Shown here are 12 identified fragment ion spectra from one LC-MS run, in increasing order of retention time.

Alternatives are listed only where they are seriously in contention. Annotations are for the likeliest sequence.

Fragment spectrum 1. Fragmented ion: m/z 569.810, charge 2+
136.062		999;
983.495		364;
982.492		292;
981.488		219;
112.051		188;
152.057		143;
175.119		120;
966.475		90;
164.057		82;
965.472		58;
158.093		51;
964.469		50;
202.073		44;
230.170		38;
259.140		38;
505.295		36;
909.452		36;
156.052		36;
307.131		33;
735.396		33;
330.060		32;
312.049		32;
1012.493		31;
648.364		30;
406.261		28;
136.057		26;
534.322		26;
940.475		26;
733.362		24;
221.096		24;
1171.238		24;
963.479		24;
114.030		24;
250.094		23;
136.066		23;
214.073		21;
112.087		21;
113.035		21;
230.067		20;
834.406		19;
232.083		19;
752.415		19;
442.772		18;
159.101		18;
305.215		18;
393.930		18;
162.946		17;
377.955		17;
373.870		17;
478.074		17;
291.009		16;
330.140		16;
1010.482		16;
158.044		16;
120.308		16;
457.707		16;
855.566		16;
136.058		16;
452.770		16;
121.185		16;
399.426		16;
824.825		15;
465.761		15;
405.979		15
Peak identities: y1 = 175.119; y1-NH3 = 158.093; y2-NH3 = 259.140; b4 = 735.396; b3 = 648.364; b1 = 406.261; b2 = 534.322; y6 = 733.362; Imm-R-NH3 = 112.087; tag ion = 305.215
Call: (+304.21)-TQNSQTR (90%)

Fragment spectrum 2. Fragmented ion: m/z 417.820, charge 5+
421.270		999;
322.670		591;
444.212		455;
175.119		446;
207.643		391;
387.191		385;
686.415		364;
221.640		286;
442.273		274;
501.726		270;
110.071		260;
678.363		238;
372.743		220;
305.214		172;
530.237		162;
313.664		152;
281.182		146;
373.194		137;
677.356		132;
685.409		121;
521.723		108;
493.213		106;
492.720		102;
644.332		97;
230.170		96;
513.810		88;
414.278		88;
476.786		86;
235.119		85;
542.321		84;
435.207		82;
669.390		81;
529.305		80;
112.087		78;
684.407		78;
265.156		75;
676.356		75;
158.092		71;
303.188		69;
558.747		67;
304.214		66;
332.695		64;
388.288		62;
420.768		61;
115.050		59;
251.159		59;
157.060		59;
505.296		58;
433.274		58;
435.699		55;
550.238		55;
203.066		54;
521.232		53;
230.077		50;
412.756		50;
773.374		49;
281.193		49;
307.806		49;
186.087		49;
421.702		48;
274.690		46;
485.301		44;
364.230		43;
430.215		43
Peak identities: y4²⁺ = 421.270; b3²⁺ = 322.670; b5²⁺ = 444.212; y1 = 175.119; b4²⁺ = 387.191; b1²⁺ = 221.640; b1 = 442.273; b6²⁺ = 501.726; Imm-H = 110.071; y3²⁺ = 372.743; tag ion = 305.214; b7²⁺ = 530.237; b3-H2O²⁺ = 313.664; y4³⁺ = 281.182; b7-NH3²⁺ = 521.723; b6-NH3²⁺ = 493.213; b6-H2O²⁺ = 492.720; b3 = 644.332; y6²⁺ = 513.810; a1 = 414.278; y5-NH3²⁺ = 476.786; int PH = 235.119; y7²⁺ = 542.321; b5-H2O²⁺ = 435.207; b2 = 529.305; Imm-R-NH3 = 112.087; b2²⁺ = 265.156; y1-NH3 = 158.092; b8²⁺ = 558.747; y2²⁺ = 304.214; int GG = 115.050; y6-NH3²⁺ = 505.296; b5-NH3²⁺ = 435.699; b8-NH3²⁺ = 550.238; int SD = 203.066; b7-H2O²⁺ = 521.232; int ND = 230.077; y4-NH3²⁺ = 412.756; b4 = 773.374; int GQ = 186.087; y5²⁺ = 485.301; y3-NH3²⁺ = 364.230
Call: (+304.21)-HSDENDGGQPHK(+304.21)R (99%)

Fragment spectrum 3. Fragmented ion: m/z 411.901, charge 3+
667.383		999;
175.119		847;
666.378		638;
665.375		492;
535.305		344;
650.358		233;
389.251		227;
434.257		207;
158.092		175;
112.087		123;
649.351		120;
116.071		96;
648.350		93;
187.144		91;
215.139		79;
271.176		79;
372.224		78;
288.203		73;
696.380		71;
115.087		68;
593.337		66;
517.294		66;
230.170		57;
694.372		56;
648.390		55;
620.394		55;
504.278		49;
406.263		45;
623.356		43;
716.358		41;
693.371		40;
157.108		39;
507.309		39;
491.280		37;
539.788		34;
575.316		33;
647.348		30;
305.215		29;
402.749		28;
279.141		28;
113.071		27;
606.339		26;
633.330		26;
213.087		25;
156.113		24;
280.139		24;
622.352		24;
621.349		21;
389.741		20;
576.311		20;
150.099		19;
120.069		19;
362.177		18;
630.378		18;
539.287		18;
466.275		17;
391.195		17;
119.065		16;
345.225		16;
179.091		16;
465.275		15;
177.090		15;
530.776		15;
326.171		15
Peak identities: y1 = 175.119; y1-NH3 = 158.092; Imm-R-NH3 = 112.087; y4 = 504.278; y6 = 716.358; y1-H2O = 157.108; tag ion = 305.215; y3 = 391.195
Call: (+304.21)-GRPDISER (95%)

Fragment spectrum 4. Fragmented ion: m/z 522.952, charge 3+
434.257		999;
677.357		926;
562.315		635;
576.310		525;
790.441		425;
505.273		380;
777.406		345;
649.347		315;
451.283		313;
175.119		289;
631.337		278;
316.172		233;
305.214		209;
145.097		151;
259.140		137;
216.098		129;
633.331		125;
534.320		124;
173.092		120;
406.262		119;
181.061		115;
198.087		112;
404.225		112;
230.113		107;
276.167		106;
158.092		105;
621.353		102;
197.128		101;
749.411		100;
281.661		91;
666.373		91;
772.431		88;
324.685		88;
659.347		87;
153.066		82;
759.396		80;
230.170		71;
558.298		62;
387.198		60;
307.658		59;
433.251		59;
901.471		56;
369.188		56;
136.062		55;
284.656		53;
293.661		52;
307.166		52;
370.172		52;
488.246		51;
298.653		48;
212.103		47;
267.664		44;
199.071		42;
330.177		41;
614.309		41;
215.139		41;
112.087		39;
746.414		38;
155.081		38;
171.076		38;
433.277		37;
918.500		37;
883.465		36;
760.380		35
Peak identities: b1 = 434.257; y6 = 677.357; b2 = 562.315; y5 = 576.310; y7 = 790.441; y4 = 505.273; b4 = 777.406; b3 = 649.347; y1 = 175.119; b3-H2O = 631.337; tag ion = 305.214; int TA-CO = 145.097; y2-NH3 = 259.140; int QS = 216.098; a2 = 534.320; int TA = 173.092; a1 = 406.262; int QS-H2O = 198.087; y3 = 404.225; int TQ = 230.113; y2 = 276.167; y1-NH3 = 158.092; a3 = 621.353; int LT-H2O = 197.128; a4 = 749.411; y7-H2O = 772.431; y6-H2O = 659.347; b4-H2O = 759.396; y5-H2O = 558.298; y3-NH3 = 387.198; y8-NH3 = 901.471; y4-NH3 = 488.246; int TQ-H2O = 212.103; y6-H2O²⁺ = 330.177; int LT = 215.139; Imm-R-NH3 = 112.087; int TA-H2O = 155.081; y8 = 918.500; b4-NH3 = 760.380
Call: (+304.21)-EQSQLTATQTR (99%)

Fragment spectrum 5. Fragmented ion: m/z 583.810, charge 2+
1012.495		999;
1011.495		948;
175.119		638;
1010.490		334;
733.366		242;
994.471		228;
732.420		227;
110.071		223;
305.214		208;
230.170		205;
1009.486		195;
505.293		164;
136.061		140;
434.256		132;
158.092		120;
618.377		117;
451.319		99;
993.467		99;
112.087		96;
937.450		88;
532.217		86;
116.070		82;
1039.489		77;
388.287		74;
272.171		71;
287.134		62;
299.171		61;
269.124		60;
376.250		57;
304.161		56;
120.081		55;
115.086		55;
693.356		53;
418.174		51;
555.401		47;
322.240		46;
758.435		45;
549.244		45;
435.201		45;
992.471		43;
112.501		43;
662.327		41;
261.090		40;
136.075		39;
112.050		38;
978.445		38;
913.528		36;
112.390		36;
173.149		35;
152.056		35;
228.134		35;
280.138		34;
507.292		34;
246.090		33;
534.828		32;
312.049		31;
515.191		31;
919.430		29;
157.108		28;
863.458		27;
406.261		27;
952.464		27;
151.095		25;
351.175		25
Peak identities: y1 = 175.119; y6 = 733.366; b4 = 732.420; tag ion = 305.214; b2 = 505.293; b1 = 434.256; y1-NH3 = 158.092; b3 = 618.377; Imm-R-NH3 = 112.087; y4-NH3 = 532.217; y2-NH3 = 287.134; int ALN = 299.171; y2 = 304.161; y3-NH3 = 418.174; y4 = 549.244; y3 = 435.201; y5 = 662.327; y1-H2O = 157.108; b5 = 863.458; a1 = 406.261
Call: (+304.21)-EALNMER (99%)

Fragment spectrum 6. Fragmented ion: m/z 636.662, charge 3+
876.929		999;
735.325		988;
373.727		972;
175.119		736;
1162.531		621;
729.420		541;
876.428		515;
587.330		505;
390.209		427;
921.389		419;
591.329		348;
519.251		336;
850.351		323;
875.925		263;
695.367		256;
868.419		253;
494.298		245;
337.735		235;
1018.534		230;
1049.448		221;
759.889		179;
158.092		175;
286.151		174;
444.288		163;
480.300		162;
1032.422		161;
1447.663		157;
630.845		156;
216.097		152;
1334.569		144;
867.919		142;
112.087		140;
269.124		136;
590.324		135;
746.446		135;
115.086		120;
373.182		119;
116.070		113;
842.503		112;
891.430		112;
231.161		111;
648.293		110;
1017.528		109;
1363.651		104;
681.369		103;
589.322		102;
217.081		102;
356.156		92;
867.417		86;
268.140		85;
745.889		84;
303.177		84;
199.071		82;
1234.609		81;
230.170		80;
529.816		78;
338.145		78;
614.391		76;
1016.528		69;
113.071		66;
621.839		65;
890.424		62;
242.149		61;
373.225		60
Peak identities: y6 = 735.325; b4²⁺ = 373.727; y1 = 175.119; y10 = 1162.531; b4-NH3 = 729.420; b8²⁺ = 587.330; y3 = 390.209; y8 = 921.389; y4 = 519.251; y7 = 850.351; b10²⁺ = 695.367; b6²⁺ = 494.298; y9 = 1049.448; b11²⁺ = 759.889; y1-NH3 = 158.092; y2-NH3 = 286.151; y9-NH3 = 1032.422; y13 = 1447.663; b9²⁺ = 630.845; int SQ = 216.097; y12 = 1334.569; Imm-R-NH3 = 112.087; b4 = 746.446; y3-NH3 = 373.182; b5-NH3 = 842.503; b1²⁺ = 231.161; y5 = 648.293; int SE = 217.081; y2 = 303.177; int SE-H2O = 199.071; b7²⁺ = 529.816; b3-NH3 = 614.391; b9-H2O²⁺ = 621.839; int LQ = 242.149
Call: (+304.21)-RLGDLQADSEESQR (99%)

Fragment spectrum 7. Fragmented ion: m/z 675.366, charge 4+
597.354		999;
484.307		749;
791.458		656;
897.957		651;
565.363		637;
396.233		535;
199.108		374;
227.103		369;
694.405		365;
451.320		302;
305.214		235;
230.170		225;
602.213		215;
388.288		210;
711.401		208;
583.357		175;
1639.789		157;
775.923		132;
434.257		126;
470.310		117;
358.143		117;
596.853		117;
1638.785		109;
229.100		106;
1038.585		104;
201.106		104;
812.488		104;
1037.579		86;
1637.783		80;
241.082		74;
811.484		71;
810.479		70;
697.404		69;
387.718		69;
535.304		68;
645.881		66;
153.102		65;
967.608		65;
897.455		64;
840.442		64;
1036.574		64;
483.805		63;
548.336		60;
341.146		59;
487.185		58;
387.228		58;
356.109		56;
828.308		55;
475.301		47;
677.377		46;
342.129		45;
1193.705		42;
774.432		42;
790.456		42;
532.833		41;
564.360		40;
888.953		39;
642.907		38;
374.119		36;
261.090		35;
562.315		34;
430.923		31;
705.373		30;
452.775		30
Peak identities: b5²⁺ = 597.354; b3²⁺ = 484.307; y4 = 791.458; b10²⁺ = 897.957; y2 = 565.363; y4²⁺ = 396.233; int PE-CO = 199.108; int PE = 227.103; y3 = 694.405; y1 = 451.320; tag ion = 305.214; int PMEED = 602.213; b7²⁺ = 711.401; b8²⁺ = 775.923; b1 = 434.257; int EPM = 358.143; int PM = 229.100; int PM-CO = 201.106; y4-NH3²⁺ = 387.718; b2 = 535.304; b6²⁺ = 645.881; b3 = 967.608; b9²⁺ = 840.442; y2-NH3 = 548.336; int PEN = 341.146; int EPME = 487.185; y4-H2O²⁺ = 387.228; int EED-H2O = 356.109; b3-H2O²⁺ = 475.301; y3-NH3 = 677.377; b5 = 1193.705; y4-NH3 = 774.432; b4²⁺ = 532.833; b10-H2O²⁺ = 888.953; int EED = 374.119; int ME = 261.090; y5²⁺ = 452.775
Call: (+304.21)-ETK(+304.21)PEPMEEDLPENK(+304.21) (99%)

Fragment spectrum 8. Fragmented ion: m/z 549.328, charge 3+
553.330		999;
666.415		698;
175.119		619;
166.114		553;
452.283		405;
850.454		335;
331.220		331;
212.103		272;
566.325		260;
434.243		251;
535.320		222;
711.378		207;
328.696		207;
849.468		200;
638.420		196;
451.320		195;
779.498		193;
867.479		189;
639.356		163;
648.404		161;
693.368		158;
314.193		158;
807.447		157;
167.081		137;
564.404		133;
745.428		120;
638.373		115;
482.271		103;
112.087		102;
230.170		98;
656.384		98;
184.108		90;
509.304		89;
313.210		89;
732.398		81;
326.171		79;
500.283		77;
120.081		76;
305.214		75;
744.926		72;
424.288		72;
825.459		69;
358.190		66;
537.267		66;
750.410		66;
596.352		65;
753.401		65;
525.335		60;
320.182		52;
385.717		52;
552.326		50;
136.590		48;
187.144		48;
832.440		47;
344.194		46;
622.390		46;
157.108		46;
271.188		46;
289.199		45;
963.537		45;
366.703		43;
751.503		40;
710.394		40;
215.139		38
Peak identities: b2 = 553.330; b3 = 666.415; y1 = 175.119; y2²⁺ = 166.114; b1 = 452.283; y7-NH3 = 850.454; y2 = 331.220; int PN = 212.103; y7²⁺ = 434.243; b2-H2O = 535.320; y5²⁺ = 328.696; y7-H2O = 849.468; a3 = 638.420; b4 = 779.498; y7 = 867.479; y5-NH3 = 639.356; b3-H2O = 648.404; int PNPLDR = 693.368; y2-NH3 = 314.193; y5-H2O = 638.373; y8-NH3²⁺ = 482.271; Imm-R-NH3 = 112.087; y5 = 656.384; int PN-CO = 184.108; y2-H2O = 313.210; int PLD = 326.171; Imm-F = 120.081; tag ion = 305.214; a1 = 424.288; int PNPLD = 537.267; y6-NH3 = 753.401; a2 = 525.335; y5-NH3²⁺ = 320.182; y6²⁺ = 385.717; int TI-CO = 187.144; y1-H2O = 157.108; y8-NH3 = 963.537; a4 = 751.503; int TI = 215.139
Call: (+304.21)-FTIIPNPLDRR (99%)

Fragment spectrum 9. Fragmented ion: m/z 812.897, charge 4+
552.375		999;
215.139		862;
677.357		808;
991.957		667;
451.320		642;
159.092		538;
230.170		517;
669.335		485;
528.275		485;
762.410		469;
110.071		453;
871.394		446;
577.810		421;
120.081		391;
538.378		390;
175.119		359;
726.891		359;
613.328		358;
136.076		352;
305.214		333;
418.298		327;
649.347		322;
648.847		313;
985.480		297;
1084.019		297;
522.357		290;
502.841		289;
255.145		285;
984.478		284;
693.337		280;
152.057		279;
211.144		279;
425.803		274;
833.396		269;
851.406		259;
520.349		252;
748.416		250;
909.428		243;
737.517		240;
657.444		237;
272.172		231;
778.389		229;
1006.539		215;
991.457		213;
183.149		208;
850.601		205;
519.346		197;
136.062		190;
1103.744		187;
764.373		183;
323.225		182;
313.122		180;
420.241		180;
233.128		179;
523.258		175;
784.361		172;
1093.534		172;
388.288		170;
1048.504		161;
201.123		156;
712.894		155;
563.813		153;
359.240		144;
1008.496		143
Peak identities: Imm-W = 159.092; y5 = 669.335; y7 = 871.394; Imm-F = 120.081; y1 = 175.119; Imm-Y = 136.076; tag ion = 305.214; y17²⁺ = 985.480; y2-NH3 = 255.145; y8 = 984.478; b4 = 693.337; b6-H2O = 833.396; b6 = 851.406; y2 = 272.172; b15²⁺ = 991.457; b5 = 764.373; b1 = 420.241; y6 = 784.361; b8 = 1093.534
Call: (+304.21)-DGSEASLEWSSERQDIAVISDSYFPR (99%)

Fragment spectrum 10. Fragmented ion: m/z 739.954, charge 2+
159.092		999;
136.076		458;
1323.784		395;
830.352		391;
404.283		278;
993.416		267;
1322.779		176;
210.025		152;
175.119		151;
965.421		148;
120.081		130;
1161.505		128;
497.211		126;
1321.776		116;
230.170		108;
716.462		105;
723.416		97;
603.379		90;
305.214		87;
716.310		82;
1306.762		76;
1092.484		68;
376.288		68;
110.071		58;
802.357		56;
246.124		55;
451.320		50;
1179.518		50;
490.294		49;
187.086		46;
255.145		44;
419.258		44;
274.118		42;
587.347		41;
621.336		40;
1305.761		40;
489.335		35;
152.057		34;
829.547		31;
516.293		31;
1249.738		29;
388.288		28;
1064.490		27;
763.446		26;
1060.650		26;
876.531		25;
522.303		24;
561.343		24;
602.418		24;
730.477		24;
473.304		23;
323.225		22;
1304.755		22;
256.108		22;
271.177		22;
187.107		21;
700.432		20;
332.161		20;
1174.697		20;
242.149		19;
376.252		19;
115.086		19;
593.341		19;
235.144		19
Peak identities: y1 = 175.119; Imm-F = 120.081; b4 = 716.462; b3 = 603.379; tag ion = 305.214; b2 = 490.294; b1 = 419.258; b5 = 829.547; y6 = 763.446; y9 = 1060.650; y7 = 876.531; y4 = 522.303; y2-NH3 = 271.177
Call: (+304.21)-NAIIIQSFIR (90%)

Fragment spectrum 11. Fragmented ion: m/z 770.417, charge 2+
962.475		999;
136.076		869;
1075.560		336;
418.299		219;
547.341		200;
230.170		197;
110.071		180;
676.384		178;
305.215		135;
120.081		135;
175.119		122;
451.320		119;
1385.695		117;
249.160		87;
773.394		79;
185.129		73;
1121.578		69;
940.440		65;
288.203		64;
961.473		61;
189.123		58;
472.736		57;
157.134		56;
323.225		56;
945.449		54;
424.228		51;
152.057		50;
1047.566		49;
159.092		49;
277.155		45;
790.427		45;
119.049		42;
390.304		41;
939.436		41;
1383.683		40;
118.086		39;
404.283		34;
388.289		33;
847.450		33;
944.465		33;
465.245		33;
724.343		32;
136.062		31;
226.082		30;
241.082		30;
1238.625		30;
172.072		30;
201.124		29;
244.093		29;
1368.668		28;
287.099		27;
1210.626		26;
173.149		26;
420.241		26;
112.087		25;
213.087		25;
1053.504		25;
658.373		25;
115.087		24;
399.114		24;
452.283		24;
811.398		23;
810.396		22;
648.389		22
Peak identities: b6 = 962.475; Imm-Y = 136.076; b7 = 1075.560; b1 = 418.299; b2 = 547.341; b3 = 676.384; tag ion = 305.215; int LY-CO = 249.160; b4-NH3 = 773.394; int LA = 185.129; y2 = 189.123; int LA-CO = 157.134; b6-NH3 = 945.449; a7 = 1047.566; int LY = 277.155; b4 = 790.427; a1 = 390.304; y1 = 118.086; b5 = 847.450; b6-H2O = 944.465; int EN-H2O = 226.082; b8 = 1238.625; int NG = 172.072; int EN = 244.093; int NGD = 287.099; a8 = 1210.626; b3-H2O = 658.373; a3 = 648.389
Call: (+304.21)-LEENGDLYLAV (99%)

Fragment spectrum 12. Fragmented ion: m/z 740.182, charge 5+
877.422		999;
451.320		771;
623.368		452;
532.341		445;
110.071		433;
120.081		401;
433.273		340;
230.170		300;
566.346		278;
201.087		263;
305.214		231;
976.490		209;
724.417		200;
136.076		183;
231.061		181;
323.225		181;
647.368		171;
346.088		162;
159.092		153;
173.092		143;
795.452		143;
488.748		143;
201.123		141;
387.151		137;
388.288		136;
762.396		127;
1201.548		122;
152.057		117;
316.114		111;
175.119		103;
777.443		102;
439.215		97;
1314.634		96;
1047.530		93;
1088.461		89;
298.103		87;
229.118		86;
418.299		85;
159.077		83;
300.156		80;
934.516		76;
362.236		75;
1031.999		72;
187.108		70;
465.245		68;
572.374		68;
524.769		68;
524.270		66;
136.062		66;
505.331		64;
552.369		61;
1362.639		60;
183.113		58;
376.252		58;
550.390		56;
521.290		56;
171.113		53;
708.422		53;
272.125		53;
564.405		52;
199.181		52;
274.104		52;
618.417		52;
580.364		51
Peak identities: b6 = 877.422; y1 = 451.320; y3 = 623.368; b3 = 532.341; Imm-H = 110.071; Imm-F = 120.081; b2 = 433.273; y2 = 566.346; int AE = 201.087; tag ion = 305.214; b7 = 976.490; y4 = 724.417; int DD = 231.061; b4 = 647.368; int DDD = 346.088; int AT = 173.092; y5 = 795.452; int IS = 201.123; int AEAD = 387.151; b5 = 762.396; int EAD = 316.114; y5-H2O = 777.443; b8 = 1047.530; int EAD-H2O = 298.103; int DI = 229.118; int TG = 159.077; int VAE = 300.156; b1 = 362.236; b11 = 1362.639; int IS-H2O = 183.113; int AV = 171.113; int AEA = 272.125; int SGE = 274.104
Call: (+304.21)-GAVDDDVAEADIISTVEFNHSGELLATGDK(+304.21) (90%)

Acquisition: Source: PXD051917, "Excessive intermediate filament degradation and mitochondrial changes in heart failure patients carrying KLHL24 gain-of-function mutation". Sample origin: Homo sapiens. The enzyme used for digestion was trypsin. Instrument: Orbitrap Exploris 480; fragmentation: HCD.